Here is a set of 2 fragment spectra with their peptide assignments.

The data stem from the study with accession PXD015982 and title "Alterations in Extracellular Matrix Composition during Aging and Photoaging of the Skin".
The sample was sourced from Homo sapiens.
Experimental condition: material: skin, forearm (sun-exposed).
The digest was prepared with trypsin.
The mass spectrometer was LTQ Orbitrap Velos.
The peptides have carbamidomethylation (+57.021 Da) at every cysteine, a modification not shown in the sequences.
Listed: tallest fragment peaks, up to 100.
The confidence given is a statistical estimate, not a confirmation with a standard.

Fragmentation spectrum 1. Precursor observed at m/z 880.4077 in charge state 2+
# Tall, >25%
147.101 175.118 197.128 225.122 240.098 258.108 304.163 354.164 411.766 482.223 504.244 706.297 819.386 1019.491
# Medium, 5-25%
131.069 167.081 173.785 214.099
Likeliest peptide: [-17.0265]-QIEQMQSLISDAEER (confidence 99%)
Elemental formula: C72H118N20O29S
Theoretical neutral mass: 1758.8094 Da
Measured neutral mass: 1758.801 Da
Labelled peaks:
mz,ion
482.223,b4
819.386,y7
706.297,y6
504.244,y4
240.098,int. EQ-H2O
1019.491,y9
258.108,int. EQ
354.164,b3
304.163,y2
197.128,a2
175.118,y1
225.122,b2

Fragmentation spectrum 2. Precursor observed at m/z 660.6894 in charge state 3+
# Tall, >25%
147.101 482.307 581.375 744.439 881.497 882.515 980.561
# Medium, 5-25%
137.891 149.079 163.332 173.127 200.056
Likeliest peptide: GVTDNVVDTVVHYVPLPR (confidence 90%)
Elemental formula: C89H142N24O27
Theoretical neutral mass: 1979.0476 Da
Measured neutral mass: 1979.046 Da
Labelled peaks:
mz,ion
744.439,y6
980.561,y8
482.307,y4
881.497,y7
581.375,y5